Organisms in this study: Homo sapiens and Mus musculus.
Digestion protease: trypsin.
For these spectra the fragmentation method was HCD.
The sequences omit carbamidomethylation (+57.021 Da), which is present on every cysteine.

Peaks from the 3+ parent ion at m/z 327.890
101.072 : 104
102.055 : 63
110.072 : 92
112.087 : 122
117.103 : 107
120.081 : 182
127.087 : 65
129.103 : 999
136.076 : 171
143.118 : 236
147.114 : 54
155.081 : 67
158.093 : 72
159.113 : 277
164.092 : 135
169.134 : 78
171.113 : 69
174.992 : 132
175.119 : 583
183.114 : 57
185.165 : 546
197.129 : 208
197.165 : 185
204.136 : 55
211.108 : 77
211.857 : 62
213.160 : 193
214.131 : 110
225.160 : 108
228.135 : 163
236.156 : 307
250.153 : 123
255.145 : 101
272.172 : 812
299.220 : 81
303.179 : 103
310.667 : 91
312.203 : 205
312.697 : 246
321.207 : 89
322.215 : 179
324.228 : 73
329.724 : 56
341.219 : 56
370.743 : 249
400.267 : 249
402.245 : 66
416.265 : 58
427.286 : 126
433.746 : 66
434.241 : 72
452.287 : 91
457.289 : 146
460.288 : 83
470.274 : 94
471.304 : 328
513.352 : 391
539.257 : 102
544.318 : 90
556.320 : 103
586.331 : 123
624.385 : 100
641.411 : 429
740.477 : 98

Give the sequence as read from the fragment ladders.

Precursor record: m/z 327.890 | charge 3+ | neutral mass 980.648 Da.

With water plus a proton (19.018) as the starting point, the y ladder from the C-terminus reads:
y1 175.119: +156.101 = R
y2 272.172: +97.053 = P
y3 400.267: +128.095 = K
y4 513.352: +113.085 = L/I
y5 641.411: +128.059 = Q
y6 740.477: +99.066 = V
Subtract the last y ion from the whole peptide (MH+): 241.18 = perhaps K + L/I (order unknown)

So far the sequence reads {241.18}VQLKPR, with masses in place of the unread parts. L = Leu or Ile.

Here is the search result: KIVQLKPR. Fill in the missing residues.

KI accounts for the 241.18 gap (calc. 241.179).
Total: 980.649 Da calculated, 980.648 Da from the precursor.

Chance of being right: 0.99
Peak annotations:
y2 272.172
y1 175.119
y5 641.411
y4 513.352
y6^2 370.743
y3 400.267
y5-NH3^2 312.697
prec-NH3^3 322.215
y7^2 427.286
immonium R-NH3 112.087
b2-NH3 225.160
immonium Q 101.072
y2-NH3 255.145
y5-NH3 624.385
y6 740.477
b4-NH3 452.287
y5^2 321.207
b3-NH3 324.228
y1-NH3 158.093
int. IVQ 341.219